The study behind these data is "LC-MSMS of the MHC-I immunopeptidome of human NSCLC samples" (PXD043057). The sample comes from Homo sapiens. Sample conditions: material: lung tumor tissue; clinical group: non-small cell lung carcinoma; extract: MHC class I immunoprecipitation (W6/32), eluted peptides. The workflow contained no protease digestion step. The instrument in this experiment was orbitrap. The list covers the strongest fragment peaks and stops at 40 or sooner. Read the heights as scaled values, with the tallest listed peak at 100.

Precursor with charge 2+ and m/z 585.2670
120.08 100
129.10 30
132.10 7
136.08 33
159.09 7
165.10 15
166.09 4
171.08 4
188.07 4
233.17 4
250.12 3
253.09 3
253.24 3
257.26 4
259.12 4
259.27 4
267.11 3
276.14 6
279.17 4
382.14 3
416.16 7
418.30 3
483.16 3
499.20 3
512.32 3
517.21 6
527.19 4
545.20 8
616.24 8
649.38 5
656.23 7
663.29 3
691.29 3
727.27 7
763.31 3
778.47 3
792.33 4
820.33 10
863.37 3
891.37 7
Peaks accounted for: 120.08 is imm F; 132.10 is y1; 136.08 is imm Y; 253.09 is internal-DH; 267.11 is internal-HE; 276.14 is b2; 279.17 is y2; 382.14 is internal-DHE; 416.16 is internal-YDH; 545.20 is internal-YDHE; 663.29 is a5; 691.29 is b5; 792.33 is a6; 820.33 is b6; 863.37 is a7; 891.37 is b7
Peptide: FQYDHEAFL
P(correct): 99%
PTMs: none; Cleavages seen: 5 of 8; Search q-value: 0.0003; Order taken from the database: F1-Q2, Y3-H5